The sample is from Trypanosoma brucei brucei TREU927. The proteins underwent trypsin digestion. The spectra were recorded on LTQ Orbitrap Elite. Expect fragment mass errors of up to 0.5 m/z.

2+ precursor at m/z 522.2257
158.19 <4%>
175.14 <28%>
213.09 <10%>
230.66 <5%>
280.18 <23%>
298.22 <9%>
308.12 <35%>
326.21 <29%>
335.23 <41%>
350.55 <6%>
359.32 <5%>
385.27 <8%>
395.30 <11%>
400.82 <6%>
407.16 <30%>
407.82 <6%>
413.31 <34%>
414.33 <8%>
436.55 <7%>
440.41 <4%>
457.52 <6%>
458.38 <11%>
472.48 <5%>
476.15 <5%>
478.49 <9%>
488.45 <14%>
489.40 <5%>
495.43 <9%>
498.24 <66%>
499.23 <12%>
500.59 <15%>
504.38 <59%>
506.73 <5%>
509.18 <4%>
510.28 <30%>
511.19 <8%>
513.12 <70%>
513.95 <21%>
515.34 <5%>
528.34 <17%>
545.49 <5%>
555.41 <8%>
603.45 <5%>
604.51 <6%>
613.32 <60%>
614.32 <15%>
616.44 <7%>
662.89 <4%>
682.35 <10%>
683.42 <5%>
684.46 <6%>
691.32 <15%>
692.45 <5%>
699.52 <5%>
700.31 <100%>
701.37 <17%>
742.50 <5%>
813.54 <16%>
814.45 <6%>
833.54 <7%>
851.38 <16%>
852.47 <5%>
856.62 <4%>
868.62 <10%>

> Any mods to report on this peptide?
Yes. Present: carbamidomethylation on C7.

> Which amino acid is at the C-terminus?
That is arginine (R).

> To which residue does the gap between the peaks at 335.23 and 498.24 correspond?
The spacing of 163.01 matches tyrosine (Y), whose residue mass is 163.06.

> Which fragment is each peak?
175.14,y1 +R
335.23,y2 +C(cam)
498.24,y3 +Y
613.32,y4 +D
700.31,y5 +S
813.54,y6 +L
407.16,y6 2+
158.19,y1-NH3
298.22,y4-H2O 2+
682.35,y5-H2O
213.09,b2-H2O
326.21,b3-H2O
413.31,b4-H2O
528.34,b5-H2O
691.32,b6-H2O
851.38,b7-H2O
513.12,precursor-H2O 2+
414.33,b4-H2O iso1
499.23,y3 iso1
614.32,y4 iso1
683.42,y5-H2O iso1
692.45,b6-H2O iso1
701.37,y5 iso1
814.45,y6 iso1
852.47,b7-H2O iso1

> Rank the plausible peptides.
ETLSDYC(cam)R
Confidence in the match: very high